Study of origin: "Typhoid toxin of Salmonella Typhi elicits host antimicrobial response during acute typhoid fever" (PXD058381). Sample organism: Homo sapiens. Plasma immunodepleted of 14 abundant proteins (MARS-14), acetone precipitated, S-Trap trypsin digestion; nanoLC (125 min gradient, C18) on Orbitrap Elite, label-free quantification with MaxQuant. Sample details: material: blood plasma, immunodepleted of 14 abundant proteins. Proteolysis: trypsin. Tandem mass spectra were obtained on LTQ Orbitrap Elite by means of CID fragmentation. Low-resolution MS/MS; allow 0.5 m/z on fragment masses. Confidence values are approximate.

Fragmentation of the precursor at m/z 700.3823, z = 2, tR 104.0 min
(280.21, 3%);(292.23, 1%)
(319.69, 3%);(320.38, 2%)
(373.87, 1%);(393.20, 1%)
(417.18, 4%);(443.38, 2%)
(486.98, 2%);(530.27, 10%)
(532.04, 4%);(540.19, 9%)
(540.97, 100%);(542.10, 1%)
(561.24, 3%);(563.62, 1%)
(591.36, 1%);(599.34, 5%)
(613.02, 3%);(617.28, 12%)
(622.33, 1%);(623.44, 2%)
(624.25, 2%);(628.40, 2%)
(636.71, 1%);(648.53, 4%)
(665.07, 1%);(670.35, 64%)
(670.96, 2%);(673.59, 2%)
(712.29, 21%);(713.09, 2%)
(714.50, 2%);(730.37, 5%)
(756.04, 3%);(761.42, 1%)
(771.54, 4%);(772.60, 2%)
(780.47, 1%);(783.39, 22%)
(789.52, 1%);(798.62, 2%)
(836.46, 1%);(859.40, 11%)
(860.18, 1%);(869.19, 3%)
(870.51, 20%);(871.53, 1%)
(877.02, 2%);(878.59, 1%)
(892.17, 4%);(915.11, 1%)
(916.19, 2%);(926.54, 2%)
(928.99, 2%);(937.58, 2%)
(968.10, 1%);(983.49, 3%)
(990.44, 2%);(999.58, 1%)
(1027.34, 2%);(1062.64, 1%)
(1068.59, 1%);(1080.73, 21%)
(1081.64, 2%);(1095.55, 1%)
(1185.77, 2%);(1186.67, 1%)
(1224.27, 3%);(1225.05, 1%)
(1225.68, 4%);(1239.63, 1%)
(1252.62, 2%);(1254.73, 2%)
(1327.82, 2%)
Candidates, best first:
  [Formyl]-GAYPLSIEPIGVR (fairly confident, 85%)
PTMs: formylation on the N-terminus; Calculated monoisotopic mass: 1398.7507 Da; Precursor error: -0.5 ppm; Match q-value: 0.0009; From protein: Ceruloplasmin (CP, P00450); Measured neutral mass: 1398.750 Da
Fragment assignments:
m/z 670.35: y6
m/z 783.39: y7
m/z 870.51: y8
m/z 983.49: y9
m/z 1080.73: y10
m/z 540.97: y10^2
m/z 417.18: b4
m/z 530.27: b5
m/z 617.28: b6
m/z 730.37: b7
m/z 859.40: b8
m/z 599.34: b6-H2O
m/z 712.29: b7-H2O
m/z 713.09: b7-H2O+i
m/z 871.53: y8+i
m/z 1081.64: y10+i